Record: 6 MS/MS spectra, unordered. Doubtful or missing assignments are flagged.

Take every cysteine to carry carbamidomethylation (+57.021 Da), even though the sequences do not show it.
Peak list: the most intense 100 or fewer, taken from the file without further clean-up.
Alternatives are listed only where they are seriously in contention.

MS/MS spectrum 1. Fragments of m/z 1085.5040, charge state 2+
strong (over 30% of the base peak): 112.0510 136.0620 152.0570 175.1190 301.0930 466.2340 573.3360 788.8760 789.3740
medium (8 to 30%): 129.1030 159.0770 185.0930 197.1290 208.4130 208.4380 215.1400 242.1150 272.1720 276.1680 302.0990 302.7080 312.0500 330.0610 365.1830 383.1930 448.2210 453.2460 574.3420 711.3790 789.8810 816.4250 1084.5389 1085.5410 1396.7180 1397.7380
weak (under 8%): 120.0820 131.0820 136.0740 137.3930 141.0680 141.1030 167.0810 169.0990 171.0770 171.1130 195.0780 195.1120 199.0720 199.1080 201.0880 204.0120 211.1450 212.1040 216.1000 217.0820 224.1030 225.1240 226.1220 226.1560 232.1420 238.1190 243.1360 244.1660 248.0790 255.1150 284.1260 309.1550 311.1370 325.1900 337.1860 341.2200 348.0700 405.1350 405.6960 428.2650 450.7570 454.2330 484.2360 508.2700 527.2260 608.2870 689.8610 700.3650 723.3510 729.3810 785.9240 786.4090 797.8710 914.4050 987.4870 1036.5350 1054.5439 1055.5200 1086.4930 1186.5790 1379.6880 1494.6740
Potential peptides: {"EIGTTSSPLNQQSSS[+79.9663]PSLTR": "moderate, 70%", "EIGTTSSPLNQQSS[+79.9663]SPSLTR": "very low, 10%", "EIGTTSSPLNQQS[+79.9663]SSPSLTR": "very low, 5%"}
Localization is not certain.
Source protein: Ubiquitin carboxyl-terminal hydrolase (NCU08378, V5IQ34)
Fragment matches, assuming the first: 175.1190: y1; 276.1680: y2; 573.3360: y5; 914.4050: y8; 1494.6740: y13; 243.1360: b2; 729.3810: y7-H3PO4; 816.4250: y8-H3PO4; 1186.5790: y11-H3PO4; 1396.7180: y13-H3PO4; 225.1240: b2-H2O; 383.1930: b4-H2O; 484.2360: b5-H2O; 215.1400: a2; 1036.5350: precursor-H3PO4++; 325.1900: int. PLN; 453.2460: int. PLNQ; 574.3420: y5 isotope

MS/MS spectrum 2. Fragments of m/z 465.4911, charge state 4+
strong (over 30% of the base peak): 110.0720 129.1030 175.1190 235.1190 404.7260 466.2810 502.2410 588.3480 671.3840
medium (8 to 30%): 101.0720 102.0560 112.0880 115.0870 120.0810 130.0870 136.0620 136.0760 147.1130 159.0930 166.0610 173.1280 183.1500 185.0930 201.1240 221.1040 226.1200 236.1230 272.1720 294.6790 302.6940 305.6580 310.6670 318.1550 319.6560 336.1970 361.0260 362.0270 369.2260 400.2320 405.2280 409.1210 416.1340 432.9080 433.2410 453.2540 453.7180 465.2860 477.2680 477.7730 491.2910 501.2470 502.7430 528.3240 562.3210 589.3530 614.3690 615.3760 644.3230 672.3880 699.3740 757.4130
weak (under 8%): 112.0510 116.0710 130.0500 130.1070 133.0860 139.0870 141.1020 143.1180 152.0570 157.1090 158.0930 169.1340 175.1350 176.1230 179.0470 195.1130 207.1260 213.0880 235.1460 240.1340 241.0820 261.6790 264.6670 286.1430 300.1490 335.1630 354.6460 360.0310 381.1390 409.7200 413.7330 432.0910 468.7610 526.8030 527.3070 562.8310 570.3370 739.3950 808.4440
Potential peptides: {"VKEEASLVPHT[+79.9663]PSTKR": "very high, 99%"}
Mods: phosphorylation on T11
Precursor error: +0.2 ppm
Backbone bonds with an ion: 7 of 15
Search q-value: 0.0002
Source protein: Uncharacterized protein (NCU09867, Q7S5Y7)
Fragment matches: 175.1190: y1; 491.2910: y4; 588.3480: y5; 294.6790: y5++; 453.7180: y7++; 502.2410: y8++; 335.1630: y8+++; 644.3230: b6; 757.4130: b7; 477.2680: b9++; 157.1090: y1-H2O; 158.0930: y1-NH3; 570.3370: y5-H2O; 671.3840: y6-H3PO4; 336.1970: y6-H3PO4++; 808.4440: y7-H3PO4; 404.7260: y7-H3PO4++; 453.2540: y8-H3PO4++; 235.1190: b4-NH3++; 739.3950: b7-H2O; 468.7610: b9-NH3++; 173.1280: int. SL-CO; 185.0930: int. PS; 201.1240: int. SL; 286.1430: int. PST; 416.1340: int. PHT[+79.9663]; 102.0560: immonium E; 110.0720: immonium H; 112.0880: immonium R-NH3; 176.1230: y1 isotope; 405.2280: y7-H3PO4++ isotope; 477.7730: b9++ isotope; 502.7430: y8++ isotope; 589.3530: y5 isotope; 672.3880: y6-H3PO4 isotope

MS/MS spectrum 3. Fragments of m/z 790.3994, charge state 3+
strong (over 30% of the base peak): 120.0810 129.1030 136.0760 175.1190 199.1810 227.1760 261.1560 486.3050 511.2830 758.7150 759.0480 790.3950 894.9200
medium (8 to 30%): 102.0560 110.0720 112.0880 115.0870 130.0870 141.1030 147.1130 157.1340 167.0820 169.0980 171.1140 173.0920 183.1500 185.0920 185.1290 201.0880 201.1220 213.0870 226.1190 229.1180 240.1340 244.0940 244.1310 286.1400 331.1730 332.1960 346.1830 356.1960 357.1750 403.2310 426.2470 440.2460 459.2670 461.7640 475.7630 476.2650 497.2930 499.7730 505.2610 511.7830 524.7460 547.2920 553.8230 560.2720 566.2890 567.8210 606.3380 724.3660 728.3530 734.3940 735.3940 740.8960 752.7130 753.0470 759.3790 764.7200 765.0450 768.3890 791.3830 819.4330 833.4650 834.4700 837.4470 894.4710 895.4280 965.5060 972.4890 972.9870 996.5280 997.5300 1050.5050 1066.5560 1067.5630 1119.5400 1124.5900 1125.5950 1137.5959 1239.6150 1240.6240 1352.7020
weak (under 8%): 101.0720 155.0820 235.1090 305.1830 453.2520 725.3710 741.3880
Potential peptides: {"S[+79.9663]RSKGPGGGLAAIATAGLGTYAANK": "high, 85%", "SRS[+79.9663]KGPGGGLAAIATAGLGTYAANK": "very low, 5%"}
Localization is not certain.
Mods: phosphorylation on S1
Precursor error: -5.8 ppm
Backbone bonds with an ion: 13 of 24
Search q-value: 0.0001
Source protein: DUF3824 domain-containing protein (NCU02718, V5IPA8)
Fragment matches, assuming the first: 147.1130: y1; 261.1560: y2; 332.1960: y3; 403.2310: y4; 566.2890: y5; 724.3660: y7; 837.4470: y8; 894.4710: y9; 965.5060: y10; 1066.5560: y11; 1137.5959: y12; 524.7460: b11++; 1119.5400: b12; 560.2720: b12++; 129.1030: y1-H2O; 130.0870: y1-NH3; 244.1310: y2-NH3; 819.4330: y8-H2O; 440.2460: b10-H3PO4++; 475.7630: b11-H3PO4++; 511.2830: b12-H3PO4++; 567.8210: b13-H3PO4++; 112.0880: immonium R-NH3; 136.0760: immonium Y; 476.2650: b11-H3PO4++ isotope; 511.7830: b12-H3PO4++ isotope; 725.3710: y7 isotope; 1067.5630: y11 isotope

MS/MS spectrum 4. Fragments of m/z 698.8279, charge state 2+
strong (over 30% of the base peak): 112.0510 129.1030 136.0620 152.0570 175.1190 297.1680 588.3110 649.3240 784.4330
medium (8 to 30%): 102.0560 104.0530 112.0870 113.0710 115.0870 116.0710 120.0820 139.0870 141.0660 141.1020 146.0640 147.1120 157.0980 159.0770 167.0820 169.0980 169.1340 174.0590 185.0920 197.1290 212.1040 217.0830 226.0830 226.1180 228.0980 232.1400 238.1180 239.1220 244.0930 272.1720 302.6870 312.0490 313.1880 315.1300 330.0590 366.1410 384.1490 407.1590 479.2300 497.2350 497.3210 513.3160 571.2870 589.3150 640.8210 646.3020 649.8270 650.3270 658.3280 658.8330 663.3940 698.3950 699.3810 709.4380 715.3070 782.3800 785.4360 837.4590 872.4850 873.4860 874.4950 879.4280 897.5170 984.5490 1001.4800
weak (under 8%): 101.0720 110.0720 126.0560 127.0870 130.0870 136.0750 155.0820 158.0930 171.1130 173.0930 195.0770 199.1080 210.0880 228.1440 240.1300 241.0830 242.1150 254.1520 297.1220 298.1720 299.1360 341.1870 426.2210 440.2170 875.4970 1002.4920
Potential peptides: {"SSS[+79.9663]ASLPVPTQSR": "very low, 35%", "S[+79.9663]SSASLPVPTQSR": "very low, 35%", "SS[+79.9663]SASLPVPTQSR": "very low, 20%", "SSSAS[+79.9663]LPVPTQSR": "very low, 10%"}
Localization is not certain.
Source protein: Phospholipase D1 (NCU03955, Q7RZB3)
Fragment matches, assuming the first: 175.1190: y1; 588.3110: y5; 784.4330: y7; 897.5170: y8; 984.5490: y9; 158.0930: y1-NH3; 571.2870: y5-NH3; 646.3020: y12-H2O++; 244.0930: b3-H3PO4; 315.1300: b4-H3PO4; 101.0720: immonium Q; 112.0870: immonium R-NH3; 589.3150: y5 isotope; 785.4360: y7 isotope

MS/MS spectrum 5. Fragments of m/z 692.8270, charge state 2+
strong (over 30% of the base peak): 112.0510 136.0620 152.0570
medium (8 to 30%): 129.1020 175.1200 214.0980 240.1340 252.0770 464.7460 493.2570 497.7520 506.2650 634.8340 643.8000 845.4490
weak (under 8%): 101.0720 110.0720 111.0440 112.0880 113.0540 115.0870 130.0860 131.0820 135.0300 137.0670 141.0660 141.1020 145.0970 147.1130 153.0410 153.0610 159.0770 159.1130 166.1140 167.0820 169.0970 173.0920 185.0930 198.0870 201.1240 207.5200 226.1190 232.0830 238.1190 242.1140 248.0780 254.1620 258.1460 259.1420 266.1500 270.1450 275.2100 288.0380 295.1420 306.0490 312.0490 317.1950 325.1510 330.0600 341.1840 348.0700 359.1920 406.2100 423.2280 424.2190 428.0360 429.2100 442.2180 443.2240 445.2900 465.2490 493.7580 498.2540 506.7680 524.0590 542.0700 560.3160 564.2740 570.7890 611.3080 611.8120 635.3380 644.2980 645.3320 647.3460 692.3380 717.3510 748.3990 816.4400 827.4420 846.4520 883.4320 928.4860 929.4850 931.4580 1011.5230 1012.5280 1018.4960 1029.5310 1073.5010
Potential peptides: {"ASVTT[+79.9663]PTSDAARK": "very high, 99%"}
Mods: phosphorylation on T5
Precursor error: -0.1 ppm
Backbone bonds with an ion: 9 of 12
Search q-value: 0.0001
Source protein: ELK domain-containing protein (NCU04826, Q7S6K9)
Fragment matches: 147.1130: y1; 445.2900: y4; 560.3160: y5; 647.3460: y6; 748.3990: y7; 845.4490: y8; 423.2280: y8++; 159.0770: b2; 258.1460: b3; 359.1920: b4; 129.1020: y1-H2O; 130.0860: y1-NH3; 827.4420: y8-H2O; 928.4860: y9-H3PO4; 464.7460: y9-H3PO4++; 1029.5310: y10-H3PO4; 141.0660: b2-H2O; 240.1340: b3-H2O; 341.1840: b4-H2O; 570.7890: b12-H3PO4++; 131.0820: a2; 112.0880: immonium R-NH3; 465.2490: y9-H3PO4++ isotope; 846.4520: y8 isotope; 929.4850: y9-H3PO4 isotope

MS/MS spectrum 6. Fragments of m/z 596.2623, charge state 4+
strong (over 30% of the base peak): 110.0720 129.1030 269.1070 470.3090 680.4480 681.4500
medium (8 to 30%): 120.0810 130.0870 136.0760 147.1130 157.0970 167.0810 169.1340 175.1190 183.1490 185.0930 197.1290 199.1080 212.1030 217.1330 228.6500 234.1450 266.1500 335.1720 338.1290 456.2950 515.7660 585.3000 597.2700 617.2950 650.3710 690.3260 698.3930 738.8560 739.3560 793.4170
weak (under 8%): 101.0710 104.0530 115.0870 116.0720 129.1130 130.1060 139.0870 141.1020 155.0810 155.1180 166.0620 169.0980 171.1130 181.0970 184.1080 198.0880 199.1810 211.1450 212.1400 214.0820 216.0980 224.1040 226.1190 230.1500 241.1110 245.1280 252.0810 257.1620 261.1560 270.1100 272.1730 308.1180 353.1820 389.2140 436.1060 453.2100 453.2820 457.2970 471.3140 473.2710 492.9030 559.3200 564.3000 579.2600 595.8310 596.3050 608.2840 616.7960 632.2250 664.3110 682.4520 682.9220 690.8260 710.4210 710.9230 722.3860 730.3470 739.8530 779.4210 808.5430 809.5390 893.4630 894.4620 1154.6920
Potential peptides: {"SGS[+79.9663]PTGGAPNPFSDHNEGHPALR": "moderate, 65%", "S[+79.9663]GSPTGGAPNPFSDHNEGHPALR": "very low, 25%", "SGSPT[+79.9663]GGAPNPFSDHNEGHPALR": "very low, 5%"}
Localization is not certain.
Source protein: Extracellular membrane protein CFEM domain-containing protein (NCU08681, Q7S8V4)
Fragment matches, assuming the first: 175.1190: y1; 456.2950: y4; 228.6500: y4++; 650.3710: y6; 779.4210: y7; 893.4630: y8; 515.7660: y9++; 616.7960: y11++; 690.3260: y12++; 738.8560: y13++; 492.9030: y13+++; 608.2840: y11-NH3++; 730.3470: y13-NH3++; 214.0820: b3-H3PO4; 198.0880: int. TGG-H2O; 216.0980: int. TGG; 226.1190: int. GAP; 110.0720: immonium H; 120.0810: immonium F; 129.1130: immonium R; 457.2970: y4 isotope; 617.2950: y11++ isotope; 690.8260: y12++ isotope; 739.3560: y13++ isotope; 739.8530: y13++ 2nd isotope; 894.4620: y8 isotope

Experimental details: Sample species: Neurospora crassa. Peptides were generated by digestion with trypsin. The data come from Q Exactive.